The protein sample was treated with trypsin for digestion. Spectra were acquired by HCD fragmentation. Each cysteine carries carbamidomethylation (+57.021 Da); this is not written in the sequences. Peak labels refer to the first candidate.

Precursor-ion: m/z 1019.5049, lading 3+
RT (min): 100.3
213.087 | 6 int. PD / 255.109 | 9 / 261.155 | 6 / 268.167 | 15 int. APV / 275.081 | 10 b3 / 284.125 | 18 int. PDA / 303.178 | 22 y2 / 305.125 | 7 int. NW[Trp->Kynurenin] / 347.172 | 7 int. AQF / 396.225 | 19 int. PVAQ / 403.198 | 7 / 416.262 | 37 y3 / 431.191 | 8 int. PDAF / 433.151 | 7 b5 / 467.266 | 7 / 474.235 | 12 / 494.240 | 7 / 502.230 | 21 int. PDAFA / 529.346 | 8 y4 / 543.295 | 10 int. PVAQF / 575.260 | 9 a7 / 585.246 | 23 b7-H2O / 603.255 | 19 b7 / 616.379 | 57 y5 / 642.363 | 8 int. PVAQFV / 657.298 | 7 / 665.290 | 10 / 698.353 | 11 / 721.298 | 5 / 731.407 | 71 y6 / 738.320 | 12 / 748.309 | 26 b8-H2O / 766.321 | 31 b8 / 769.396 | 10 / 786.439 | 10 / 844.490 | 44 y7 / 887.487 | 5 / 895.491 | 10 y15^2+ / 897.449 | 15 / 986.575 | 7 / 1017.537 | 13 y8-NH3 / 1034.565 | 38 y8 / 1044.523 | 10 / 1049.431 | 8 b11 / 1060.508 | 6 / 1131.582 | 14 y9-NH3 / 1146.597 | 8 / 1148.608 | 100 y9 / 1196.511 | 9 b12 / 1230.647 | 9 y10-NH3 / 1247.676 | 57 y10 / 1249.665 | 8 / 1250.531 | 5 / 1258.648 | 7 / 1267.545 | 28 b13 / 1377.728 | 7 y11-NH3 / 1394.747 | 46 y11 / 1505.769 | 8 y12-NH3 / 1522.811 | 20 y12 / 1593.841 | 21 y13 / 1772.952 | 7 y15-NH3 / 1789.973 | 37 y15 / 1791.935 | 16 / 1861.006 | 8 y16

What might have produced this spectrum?
1. GGCASGLYPDAFAPVAQFVNW[Trp->Kynurenin]IDSIIQR (90%)

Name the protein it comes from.
Neutrophil elastase (ELANE, P08246), residues 221 to 248.

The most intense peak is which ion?
m/z 1148.608 is due to y9, that is, the last 9 residues (NWIDSIIQR), charge 1+.

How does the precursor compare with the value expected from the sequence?
The theoretical m/z is 1019.5027, which gives an error of +2.2 ppm.

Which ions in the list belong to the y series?
y2, y3, y4, y5, y6, y7, y8, y9, y10, y11, y12, y13, y15 and y16.